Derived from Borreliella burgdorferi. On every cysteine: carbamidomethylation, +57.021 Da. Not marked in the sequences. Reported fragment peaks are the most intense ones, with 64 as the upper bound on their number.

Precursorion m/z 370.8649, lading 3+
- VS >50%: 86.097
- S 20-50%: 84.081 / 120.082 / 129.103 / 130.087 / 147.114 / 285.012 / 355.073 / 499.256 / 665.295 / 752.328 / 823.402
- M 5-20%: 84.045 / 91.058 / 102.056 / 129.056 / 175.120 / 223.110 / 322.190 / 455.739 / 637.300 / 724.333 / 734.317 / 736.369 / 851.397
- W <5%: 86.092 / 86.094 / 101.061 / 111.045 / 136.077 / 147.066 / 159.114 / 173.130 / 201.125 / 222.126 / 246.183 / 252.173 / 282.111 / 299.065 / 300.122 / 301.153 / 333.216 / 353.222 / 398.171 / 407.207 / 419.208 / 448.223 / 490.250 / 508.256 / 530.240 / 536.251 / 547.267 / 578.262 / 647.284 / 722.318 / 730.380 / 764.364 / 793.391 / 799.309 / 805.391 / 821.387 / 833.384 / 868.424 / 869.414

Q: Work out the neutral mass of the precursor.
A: Taking the proton mass 1.00728 off the m/z and then multiplying by 3 gives 1109.573 Da.

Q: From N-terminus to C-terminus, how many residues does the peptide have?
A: Its length is 9 residues.

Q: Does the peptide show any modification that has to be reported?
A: Yes. Modification entry: phosphorylation on S5 and deamidation on N6.

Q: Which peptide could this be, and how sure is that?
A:
1. LIDKS(ph)N(deam)IVK (99%)

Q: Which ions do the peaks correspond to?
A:
mz,ion
147.114,y1+
246.183,y2+
499.256,y8++
637.300,b5+
752.328,b6+
129.103,y1-H2O+
130.087,y1-NH3+
490.250,y8-H2O++
734.317,b6-H2O+
724.333,a6+
84.081,immonium K-NH3
86.097,immonium L/I

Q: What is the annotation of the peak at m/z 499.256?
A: Peak m/z 499.256 -> y8++: the last 8 residues (IDKSNIVK), charge 2+.

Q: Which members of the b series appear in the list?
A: b5 and b6.